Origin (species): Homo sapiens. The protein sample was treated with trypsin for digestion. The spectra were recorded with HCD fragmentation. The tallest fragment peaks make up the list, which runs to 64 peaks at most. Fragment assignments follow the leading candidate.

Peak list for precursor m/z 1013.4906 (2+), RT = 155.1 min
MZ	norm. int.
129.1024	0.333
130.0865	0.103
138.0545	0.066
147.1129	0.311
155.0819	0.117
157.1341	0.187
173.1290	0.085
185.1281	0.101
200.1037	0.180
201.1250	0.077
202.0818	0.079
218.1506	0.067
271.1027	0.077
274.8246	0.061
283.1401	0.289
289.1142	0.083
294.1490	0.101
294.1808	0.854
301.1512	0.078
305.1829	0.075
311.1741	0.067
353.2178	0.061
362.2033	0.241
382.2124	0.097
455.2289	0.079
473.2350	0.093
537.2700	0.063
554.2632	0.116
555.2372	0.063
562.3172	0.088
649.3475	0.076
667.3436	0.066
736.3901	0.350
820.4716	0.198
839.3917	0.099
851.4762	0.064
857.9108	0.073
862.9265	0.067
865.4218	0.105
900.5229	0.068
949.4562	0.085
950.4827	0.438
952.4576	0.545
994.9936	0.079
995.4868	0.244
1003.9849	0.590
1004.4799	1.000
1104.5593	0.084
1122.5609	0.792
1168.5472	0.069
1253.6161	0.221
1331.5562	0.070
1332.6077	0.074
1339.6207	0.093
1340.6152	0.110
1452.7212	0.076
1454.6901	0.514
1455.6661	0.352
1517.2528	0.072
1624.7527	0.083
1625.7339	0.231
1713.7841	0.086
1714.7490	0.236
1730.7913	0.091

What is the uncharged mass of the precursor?
In daltons, 2024.967, from (m/z − 1.00728) × 2.

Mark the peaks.
- y1-H2O, 129.1024
- y1-NH3, 130.0865
- y1, 147.1129
- a2, 157.1341
- b2, 185.1281
- y2-NH3, 201.1250
- internal SN, 202.0818
- y2, 218.1506
- internal SNS-H2O, 271.1027
- internal NSV-H2O, 283.1401
- internal SNS, 289.1142
- internal NSV, 301.1512
- y3, 305.1829
- y4, 362.2033
- b5-H2O, 455.2289
- b5, 473.2350
- y6, 562.3172
- y7, 649.3475
- y8, 736.3901
- y9, 865.4218
- y10, 952.4576
- precursor-H2O^2+, 1004.4799
- y12-H2O, 1104.5593
- y12, 1122.5609
- y13, 1253.6161
- y15, 1454.6901

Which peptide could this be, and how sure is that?
ALSNSVSNMGLSESSSLGSAK
Confidence in the match: 0.99

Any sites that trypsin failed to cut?
No.

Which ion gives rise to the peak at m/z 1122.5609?
m/z 1122.5609 is assigned as y12, that is, the last 12 residues (GLSESSSLGSAK), charge 1+.